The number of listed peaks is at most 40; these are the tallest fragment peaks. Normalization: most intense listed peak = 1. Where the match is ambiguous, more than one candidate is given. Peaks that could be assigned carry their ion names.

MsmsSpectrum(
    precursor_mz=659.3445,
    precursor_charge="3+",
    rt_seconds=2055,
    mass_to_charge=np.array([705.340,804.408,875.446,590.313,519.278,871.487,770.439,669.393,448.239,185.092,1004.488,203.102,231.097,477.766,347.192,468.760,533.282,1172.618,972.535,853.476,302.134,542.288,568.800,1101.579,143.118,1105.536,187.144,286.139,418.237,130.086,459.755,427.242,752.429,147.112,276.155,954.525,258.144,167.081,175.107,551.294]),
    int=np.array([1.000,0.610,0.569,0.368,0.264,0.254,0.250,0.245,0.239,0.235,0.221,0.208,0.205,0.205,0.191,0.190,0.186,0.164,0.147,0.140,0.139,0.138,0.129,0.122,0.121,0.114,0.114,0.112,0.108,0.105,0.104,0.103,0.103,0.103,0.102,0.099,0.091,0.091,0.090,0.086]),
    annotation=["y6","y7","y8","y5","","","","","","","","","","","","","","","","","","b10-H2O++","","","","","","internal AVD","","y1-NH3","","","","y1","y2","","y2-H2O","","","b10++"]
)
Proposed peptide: AFEKIAENVVAVDGEKEK - very likely, 90%
PTMs: none; Elemental formula: C87H142N22O30; Precursor mass error: -7.4 ppm; Matched intensity: 41%; Observed mass: 1975.012 Da; Order not fixed by the main ion series: A1-V10, G14-K16

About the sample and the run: Sample from Arabidopsis thaliana. Digestion enzyme: trypsin. The spectra come from Orbitrap Exploris 480, and fragmentation was by HCD.